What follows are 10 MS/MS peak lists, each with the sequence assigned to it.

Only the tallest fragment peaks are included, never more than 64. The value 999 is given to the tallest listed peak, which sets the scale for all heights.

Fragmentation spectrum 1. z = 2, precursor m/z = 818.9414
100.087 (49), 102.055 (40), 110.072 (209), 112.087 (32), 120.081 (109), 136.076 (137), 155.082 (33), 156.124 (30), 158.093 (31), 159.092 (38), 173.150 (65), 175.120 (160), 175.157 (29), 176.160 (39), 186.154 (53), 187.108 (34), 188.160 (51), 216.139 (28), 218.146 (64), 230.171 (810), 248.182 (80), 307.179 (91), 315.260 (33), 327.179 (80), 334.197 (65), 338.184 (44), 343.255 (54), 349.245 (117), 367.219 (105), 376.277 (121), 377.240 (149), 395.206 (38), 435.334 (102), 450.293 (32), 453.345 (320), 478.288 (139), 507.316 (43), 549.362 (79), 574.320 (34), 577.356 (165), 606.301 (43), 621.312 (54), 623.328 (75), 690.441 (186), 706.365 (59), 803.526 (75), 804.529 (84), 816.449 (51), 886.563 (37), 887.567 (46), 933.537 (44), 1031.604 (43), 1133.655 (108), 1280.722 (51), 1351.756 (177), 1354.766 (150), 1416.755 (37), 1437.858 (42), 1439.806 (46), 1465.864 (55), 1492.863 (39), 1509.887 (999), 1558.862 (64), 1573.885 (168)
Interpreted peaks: 112.087 [Imm-R-NH3] | 120.081 [Imm-F] | 158.093 [y1-NH3] | 175.120 [y1] | 230.171 [tag ion] | 349.245 [a1] | 377.240 [b1] | 450.293 [a2] | 478.288 [b2] | 549.362 [a3] | 577.356 [b3] | 623.328 [y6-CH4SO] | 690.441 [b4] | 803.526 [b5] | 886.563 [b6-CH4SO]
Likeliest peptide: [TMT6plex]-FTVLLM[Oxidation]PNGPM[Oxidation]R (0.99)
PTMs: a TMT 6/10/11-plex tag on the N-terminus, oxidation on M6 and oxidation on M11
Intensity explained: 33%

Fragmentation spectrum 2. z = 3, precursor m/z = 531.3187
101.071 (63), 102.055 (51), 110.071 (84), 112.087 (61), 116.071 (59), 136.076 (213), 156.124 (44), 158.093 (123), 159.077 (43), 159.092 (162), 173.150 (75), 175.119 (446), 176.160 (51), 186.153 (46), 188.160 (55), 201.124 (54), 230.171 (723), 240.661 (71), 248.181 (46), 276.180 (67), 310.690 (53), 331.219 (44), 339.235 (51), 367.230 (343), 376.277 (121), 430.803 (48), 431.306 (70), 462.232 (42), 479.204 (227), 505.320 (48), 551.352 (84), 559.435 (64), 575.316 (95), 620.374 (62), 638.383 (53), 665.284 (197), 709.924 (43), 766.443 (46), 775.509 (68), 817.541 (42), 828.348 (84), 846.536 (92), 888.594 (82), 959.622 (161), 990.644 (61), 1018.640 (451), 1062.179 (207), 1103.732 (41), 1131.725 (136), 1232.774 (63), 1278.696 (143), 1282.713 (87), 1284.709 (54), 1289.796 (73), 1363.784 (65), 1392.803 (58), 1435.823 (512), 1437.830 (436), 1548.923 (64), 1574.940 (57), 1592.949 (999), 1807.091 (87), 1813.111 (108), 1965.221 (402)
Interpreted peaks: 102.055 [Imm-E] | 112.087 [Imm-R-NH3] | 158.093 [y1-NH3] | 175.119 [y1] | 230.171 [tag ion] | 331.219 [b1] | 462.232 [y4] | 575.316 [y5] | 775.509 [b3] | 888.594 [b4]
Likeliest peptide: [TMT6plex]-TK[TMT6plex]SLEITGER (0.90)
PTMs: a TMT 6/10/11-plex tag on the N-terminus and a TMT 6/10/11-plex tag on K2
Intensity explained: 20%

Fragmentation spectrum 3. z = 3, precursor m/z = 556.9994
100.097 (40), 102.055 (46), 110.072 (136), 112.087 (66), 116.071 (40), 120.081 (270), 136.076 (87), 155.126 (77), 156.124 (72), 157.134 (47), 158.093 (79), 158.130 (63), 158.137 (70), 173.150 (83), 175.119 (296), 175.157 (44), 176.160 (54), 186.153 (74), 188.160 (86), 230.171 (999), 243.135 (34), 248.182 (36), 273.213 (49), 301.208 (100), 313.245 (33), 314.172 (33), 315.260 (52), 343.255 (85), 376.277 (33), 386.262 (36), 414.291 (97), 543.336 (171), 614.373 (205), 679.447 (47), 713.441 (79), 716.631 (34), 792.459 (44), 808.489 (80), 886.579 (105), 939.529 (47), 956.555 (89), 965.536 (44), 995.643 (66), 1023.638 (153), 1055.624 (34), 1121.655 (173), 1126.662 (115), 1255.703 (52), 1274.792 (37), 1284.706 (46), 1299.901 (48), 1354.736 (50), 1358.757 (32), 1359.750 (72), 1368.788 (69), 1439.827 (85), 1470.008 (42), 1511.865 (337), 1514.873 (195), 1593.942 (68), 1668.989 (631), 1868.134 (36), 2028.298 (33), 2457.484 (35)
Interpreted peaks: 102.055 [Imm-E] | 112.087 [Imm-R-NH3] | 120.081 [Imm-F] | 136.076 [Imm-Y] | 158.093 [y1-NH3] | 175.119 [y1] | 230.171 [tag ion] | 273.213 [a1] | 301.208 [b1] | 314.172 [internal LEA] | 414.291 [b2] | 543.336 [b3] | 614.373 [b4] | 713.441 [b5] | 792.459 [y5-NH3] | 939.529 [y6-NH3] | 956.555 [y6] | 1055.624 [y7] | 1126.662 [y8] | 1255.703 [y9] | 1274.792 [b8] | 1368.788 [y10] | 1668.989 [parent]
Likeliest peptide: [TMT6plex]-ALEAVFGK[TMT6plex]YGR (0.99)
PTMs: a TMT 6/10/11-plex tag on the N-terminus and a TMT 6/10/11-plex tag on K8
Intensity explained: 55%

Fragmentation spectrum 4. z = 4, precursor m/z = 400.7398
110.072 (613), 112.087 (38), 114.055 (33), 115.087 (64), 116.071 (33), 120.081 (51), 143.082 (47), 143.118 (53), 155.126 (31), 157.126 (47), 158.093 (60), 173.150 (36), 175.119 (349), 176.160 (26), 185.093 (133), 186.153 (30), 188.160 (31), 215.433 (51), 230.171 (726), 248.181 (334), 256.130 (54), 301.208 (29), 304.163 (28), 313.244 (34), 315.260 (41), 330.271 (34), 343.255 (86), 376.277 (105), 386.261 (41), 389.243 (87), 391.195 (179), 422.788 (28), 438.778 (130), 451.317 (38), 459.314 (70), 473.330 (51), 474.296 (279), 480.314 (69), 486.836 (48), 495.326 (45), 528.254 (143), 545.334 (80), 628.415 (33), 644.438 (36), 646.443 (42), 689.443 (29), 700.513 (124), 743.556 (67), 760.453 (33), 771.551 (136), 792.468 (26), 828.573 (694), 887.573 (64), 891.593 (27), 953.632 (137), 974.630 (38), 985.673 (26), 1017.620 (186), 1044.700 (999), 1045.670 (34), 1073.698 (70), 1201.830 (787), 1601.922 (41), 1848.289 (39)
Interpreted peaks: 110.072 [Imm-H] | 112.087 [Imm-R-NH3] | 120.081 [Imm-F] | 158.093 [y1-NH3] | 175.119 [y1] | 230.171 [tag ion] | 304.163 [y2] | 315.260 [a1] | 343.255 [b1] | 391.195 [y3] | 528.254 [y4] | 700.513 [b2] | 743.556 [a3] | 771.551 [b3] | 828.573 [b4]
Likeliest peptide: [TMT6plex]-IK[TMT6plex]AGPFHSER (0.99)
PTMs: a TMT 6/10/11-plex tag on the N-terminus and a TMT 6/10/11-plex tag on K2
Intensity explained: 41%

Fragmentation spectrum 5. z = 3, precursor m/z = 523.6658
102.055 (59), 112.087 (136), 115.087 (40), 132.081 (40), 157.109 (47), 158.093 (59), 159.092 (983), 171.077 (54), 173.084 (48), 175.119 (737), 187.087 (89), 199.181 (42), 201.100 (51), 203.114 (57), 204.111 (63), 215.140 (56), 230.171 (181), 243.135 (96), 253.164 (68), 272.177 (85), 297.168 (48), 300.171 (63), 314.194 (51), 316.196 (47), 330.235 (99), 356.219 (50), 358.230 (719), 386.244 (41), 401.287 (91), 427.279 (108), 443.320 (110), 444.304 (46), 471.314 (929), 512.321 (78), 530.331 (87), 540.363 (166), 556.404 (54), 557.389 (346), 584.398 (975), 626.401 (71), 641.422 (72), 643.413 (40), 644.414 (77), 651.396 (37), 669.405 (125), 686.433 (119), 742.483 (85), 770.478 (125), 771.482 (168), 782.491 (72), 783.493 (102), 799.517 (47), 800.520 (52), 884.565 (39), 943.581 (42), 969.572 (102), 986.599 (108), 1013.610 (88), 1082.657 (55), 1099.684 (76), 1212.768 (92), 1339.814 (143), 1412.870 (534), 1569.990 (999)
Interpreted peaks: 102.055 [Imm-E] | 112.087 [Imm-R-NH3] | 157.109 [y1-H2O] | 158.093 [y1-NH3] | 159.092 [Imm-W] | 175.119 [y1] | 215.140 [internal LE-CO] | 230.171 [tag ion] | 243.135 [internal LE] | 272.177 [internal LW-CO] | 300.171 [internal LW] | 314.194 [y2-NH3] | 330.235 [a1] | 356.219 [internal LEL] | 358.230 [b1] | 427.279 [y3-NH3] | 443.320 [a2] | 444.304 [y3] | 471.314 [b2] | 512.321 [internal ELLR] | 540.363 [y4-NH3] | 556.404 [a3] | 557.389 [y4] | 584.398 [b3] | 669.405 [y5-NH3] | 686.433 [y5] | 742.483 [a4] | 770.478 [b4] | 782.491 [y6-NH3] | 799.517 [y6]
Likeliest peptide: [TMT6plex]-QLLWLELLRR (0.99)
PTMs: a TMT 6/10/11-plex tag on the N-terminus
Intensity explained: 64%

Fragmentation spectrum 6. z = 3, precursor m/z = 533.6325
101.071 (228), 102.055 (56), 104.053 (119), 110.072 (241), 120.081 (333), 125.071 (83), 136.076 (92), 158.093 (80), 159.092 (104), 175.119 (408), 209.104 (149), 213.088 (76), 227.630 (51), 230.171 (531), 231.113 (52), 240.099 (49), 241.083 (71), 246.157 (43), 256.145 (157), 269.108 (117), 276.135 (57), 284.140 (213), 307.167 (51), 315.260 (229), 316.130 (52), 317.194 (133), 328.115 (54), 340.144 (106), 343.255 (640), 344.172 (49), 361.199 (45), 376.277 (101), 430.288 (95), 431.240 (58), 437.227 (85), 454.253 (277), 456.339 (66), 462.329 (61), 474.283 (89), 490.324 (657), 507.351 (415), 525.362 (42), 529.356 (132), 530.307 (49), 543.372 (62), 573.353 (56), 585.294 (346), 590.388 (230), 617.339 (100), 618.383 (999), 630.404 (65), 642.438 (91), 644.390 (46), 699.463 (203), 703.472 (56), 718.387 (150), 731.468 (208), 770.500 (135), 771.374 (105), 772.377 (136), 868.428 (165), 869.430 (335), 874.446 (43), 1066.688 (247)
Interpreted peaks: 101.071 [Imm-Q] | 104.053 [Imm-M] | 110.072 [Imm-H] | 120.081 [Imm-F] | 158.093 [y1-NH3] | 159.092 [Imm-W] | 175.119 [y1] | 209.104 [internal HA] | 227.630 [y4(2+)] | 230.171 [tag ion] | 246.157 [y2] | 256.145 [internal PW-CO] | 269.108 [internal MH] | 276.135 [internal FQ] | 284.140 [internal PW] | 315.260 [a1] | 317.194 [y3] | 340.144 [internal MHA] | 343.255 [b1] | 437.227 [y4-NH3] | 454.253 [y4] | 462.329 [a2] | 490.324 [b2] | 585.294 [y5] | 590.388 [a3] | 618.383 [b3] | 703.472 [a4] | 731.468 [b4] | 771.374 [y6] | 868.428 [y7]
Likeliest peptide: [TMT6plex]-IFQIPWMHAAR (0.99)
PTMs: a TMT 6/10/11-plex tag on the N-terminus
Intensity explained: 67%

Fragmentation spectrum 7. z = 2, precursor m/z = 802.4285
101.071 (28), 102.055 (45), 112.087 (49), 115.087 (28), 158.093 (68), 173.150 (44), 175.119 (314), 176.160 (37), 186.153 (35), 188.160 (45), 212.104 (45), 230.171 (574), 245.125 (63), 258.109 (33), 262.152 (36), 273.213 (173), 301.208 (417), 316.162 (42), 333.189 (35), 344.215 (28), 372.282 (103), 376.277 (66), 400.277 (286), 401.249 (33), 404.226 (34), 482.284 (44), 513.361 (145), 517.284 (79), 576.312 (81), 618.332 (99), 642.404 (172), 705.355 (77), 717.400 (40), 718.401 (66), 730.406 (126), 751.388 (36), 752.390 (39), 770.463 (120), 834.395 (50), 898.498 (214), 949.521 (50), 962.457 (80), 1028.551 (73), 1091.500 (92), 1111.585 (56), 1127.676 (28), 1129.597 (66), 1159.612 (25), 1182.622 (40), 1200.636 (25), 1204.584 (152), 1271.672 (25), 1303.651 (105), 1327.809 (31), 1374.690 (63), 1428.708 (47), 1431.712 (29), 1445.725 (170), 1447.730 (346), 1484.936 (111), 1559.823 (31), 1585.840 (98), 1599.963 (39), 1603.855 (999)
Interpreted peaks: 101.071 [Imm-Q] | 102.055 [Imm-E] | 112.087 [Imm-R-NH3] | 158.093 [y1-NH3] | 175.119 [y1] | 230.171 [tag ion] | 245.125 [y2-NH3] | 258.109 [internal EQ] | 262.152 [y2] | 273.213 [a1] | 301.208 [b1] | 316.162 [y3-NH3] | 333.189 [y3] | 372.282 [a2] | 400.277 [b2] | 404.226 [y4] | 513.361 [b3] | 576.312 [y6] | 642.404 [b4] | 705.355 [y7] | 770.463 [b5] | 834.395 [y8] | 962.457 [y9] | 1028.551 [b7] | 1091.500 [y10] | 1111.585 [b8-H2O] | 1129.597 [b8] | 1182.622 [b9-H2O] | 1200.636 [b9] | 1204.584 [y11] | 1271.672 [b10] | 1303.651 [y12] | 1603.855 [parent]
Likeliest peptide: [TMT6plex]-AVLEQEETAAASR (0.99)
PTMs: a TMT 6/10/11-plex tag on the N-terminus
Intensity explained: 68%

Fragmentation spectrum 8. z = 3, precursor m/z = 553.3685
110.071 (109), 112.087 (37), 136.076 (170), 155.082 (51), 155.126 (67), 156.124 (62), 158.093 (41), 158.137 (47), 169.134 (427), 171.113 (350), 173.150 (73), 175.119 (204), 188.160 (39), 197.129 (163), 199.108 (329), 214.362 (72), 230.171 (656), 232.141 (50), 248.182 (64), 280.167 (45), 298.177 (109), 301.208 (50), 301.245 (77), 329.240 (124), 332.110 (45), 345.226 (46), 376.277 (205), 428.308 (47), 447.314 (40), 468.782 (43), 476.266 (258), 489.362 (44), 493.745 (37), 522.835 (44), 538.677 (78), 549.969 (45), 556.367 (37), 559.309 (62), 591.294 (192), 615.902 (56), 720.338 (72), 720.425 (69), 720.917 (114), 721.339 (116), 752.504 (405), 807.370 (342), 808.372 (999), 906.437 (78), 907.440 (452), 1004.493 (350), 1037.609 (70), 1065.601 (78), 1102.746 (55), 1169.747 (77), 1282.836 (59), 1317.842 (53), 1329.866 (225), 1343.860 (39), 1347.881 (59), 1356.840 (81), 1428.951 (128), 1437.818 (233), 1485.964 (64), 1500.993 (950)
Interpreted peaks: 230.171 [tag ion] | 301.245 [a1] | 329.240 [b1] | 376.277 [y1] | 428.308 [b2] | 489.362 [y2] | 556.367 [b3] | 615.902 [y6(2+)] | 1102.746 [y5] | 1169.747 [b6] | 1282.836 [b7] | 1329.866 [y7]
Likeliest peptide: [TMT6plex]-VVQQQK[TMT6plex]LK[TMT6plex] (0.90)
PTMs: a TMT 6/10/11-plex tag on the N-terminus, a TMT 6/10/11-plex tag on K6 and a TMT 6/10/11-plex tag on K8
Intensity explained: 17%

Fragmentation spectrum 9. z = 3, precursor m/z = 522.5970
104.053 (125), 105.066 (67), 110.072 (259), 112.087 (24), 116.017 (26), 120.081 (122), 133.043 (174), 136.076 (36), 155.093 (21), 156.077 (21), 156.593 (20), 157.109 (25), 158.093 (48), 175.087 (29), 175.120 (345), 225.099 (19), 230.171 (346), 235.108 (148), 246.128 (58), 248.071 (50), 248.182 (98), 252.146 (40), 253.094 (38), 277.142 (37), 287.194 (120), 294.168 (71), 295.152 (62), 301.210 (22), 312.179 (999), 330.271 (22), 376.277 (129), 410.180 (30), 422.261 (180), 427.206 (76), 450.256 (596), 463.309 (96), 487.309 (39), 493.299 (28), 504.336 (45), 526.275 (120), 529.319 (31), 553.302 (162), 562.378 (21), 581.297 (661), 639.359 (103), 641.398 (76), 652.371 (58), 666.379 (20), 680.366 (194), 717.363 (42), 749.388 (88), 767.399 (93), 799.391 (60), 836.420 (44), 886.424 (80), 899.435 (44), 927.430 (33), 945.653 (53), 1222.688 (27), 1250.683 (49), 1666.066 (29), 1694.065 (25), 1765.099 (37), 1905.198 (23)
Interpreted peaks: 104.053 [Imm-M] | 110.072 [Imm-H] | 112.087 [Imm-R-NH3] | 133.043 [Imm-C(cam)] | 136.076 [Imm-Y] | 156.593 [y2(2+)] | 157.109 [y1-H2O] | 158.093 [y1-NH3] | 175.120 [y1] | 225.099 [internal DH-CO] | 230.171 [tag ion] | 248.071 [internal SC[Carbamidomethyl]] | 253.094 [internal DH] | 287.194 [b1] | 294.168 [y2-H2O] | 295.152 [y2-NH3] | 312.179 [y2] | 410.180 [y3-NH3] | 422.261 [a2] | 427.206 [y3] | 450.256 [b2] | 526.275 [y4] | 553.302 [a3] | 581.297 [b3] | 639.359 [y5] | 652.371 [a4] | 680.366 [b4] | 749.388 [b5-H2O] | 767.399 [b5] | 799.391 [y6] | 886.424 [y7] | 899.435 [a6] | 927.430 [b6]
Likeliest peptide: [TMT6plex]-GYMVSC[Carbamidomethyl]LVDHR (0.99)
PTMs: a TMT 6/10/11-plex tag on the N-terminus and carbamidomethylation on C6
Intensity explained: 78%

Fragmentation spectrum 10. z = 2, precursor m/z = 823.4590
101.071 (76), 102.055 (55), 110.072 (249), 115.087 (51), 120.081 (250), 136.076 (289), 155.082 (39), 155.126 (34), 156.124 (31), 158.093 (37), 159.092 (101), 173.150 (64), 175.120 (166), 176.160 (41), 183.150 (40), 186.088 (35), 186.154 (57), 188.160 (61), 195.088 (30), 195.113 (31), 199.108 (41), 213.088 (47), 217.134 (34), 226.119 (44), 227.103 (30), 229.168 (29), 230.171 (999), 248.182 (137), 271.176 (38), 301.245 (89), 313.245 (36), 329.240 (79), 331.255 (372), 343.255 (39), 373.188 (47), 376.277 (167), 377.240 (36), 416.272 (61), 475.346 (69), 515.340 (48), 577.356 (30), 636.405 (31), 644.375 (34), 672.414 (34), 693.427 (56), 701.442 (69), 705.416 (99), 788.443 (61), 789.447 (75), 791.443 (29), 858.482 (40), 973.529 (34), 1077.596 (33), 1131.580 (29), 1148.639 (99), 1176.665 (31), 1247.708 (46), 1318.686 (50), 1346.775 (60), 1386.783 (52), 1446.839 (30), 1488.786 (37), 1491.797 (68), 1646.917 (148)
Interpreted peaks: 102.055 [Imm-E] | 158.093 [y1-NH3] | 159.092 [Imm-W] | 175.120 [y1] | 230.171 [tag ion] | 271.176 [y2-NH3] | 301.245 [a1] | 329.240 [b1] | 416.272 [b2] | 515.340 [b3] | 788.443 [y7] | 858.482 [b6] | 1131.580 [y10]
Likeliest peptide: [TMT6plex]-VSVVEDGGLSWLR (0.90)
PTMs: a TMT 6/10/11-plex tag on the N-terminus
Intensity explained: 33%

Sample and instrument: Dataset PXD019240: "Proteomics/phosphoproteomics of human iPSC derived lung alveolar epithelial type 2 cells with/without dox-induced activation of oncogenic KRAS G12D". Sample species: Homo sapiens. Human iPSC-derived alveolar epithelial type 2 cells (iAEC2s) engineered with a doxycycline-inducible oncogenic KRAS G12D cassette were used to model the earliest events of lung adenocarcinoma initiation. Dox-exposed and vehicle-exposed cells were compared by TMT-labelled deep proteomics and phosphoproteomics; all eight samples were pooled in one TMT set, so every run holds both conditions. The proteins were cleaved with trypsin. Measured on Q Exactive HF-X. Note that fragments of known charge are reported as if singly charged.